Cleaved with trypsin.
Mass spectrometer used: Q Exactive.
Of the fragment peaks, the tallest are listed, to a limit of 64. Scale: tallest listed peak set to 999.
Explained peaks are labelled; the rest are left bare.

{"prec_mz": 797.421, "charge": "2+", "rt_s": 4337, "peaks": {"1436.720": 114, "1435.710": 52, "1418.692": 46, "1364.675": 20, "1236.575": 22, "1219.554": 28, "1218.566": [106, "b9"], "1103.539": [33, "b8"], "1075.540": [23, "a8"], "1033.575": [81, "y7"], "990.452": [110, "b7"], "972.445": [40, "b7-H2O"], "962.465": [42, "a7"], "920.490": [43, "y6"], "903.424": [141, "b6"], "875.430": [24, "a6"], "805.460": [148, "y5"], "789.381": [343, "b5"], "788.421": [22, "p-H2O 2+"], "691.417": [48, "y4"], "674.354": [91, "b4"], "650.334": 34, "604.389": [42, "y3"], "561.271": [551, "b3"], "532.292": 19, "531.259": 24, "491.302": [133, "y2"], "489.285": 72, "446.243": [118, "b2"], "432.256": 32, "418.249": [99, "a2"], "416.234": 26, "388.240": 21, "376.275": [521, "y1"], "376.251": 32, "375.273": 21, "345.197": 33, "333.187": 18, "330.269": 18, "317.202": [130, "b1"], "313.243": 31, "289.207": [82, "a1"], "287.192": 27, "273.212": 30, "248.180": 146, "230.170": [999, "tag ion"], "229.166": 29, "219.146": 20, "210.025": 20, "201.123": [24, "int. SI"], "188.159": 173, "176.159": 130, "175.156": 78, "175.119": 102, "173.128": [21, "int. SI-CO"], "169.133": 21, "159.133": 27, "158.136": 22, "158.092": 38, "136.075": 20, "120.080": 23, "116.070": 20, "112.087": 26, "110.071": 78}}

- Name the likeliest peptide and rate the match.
  [TMT6plex]-SEDLDNSIDK[TMT6plex]
Estimated probability: 99%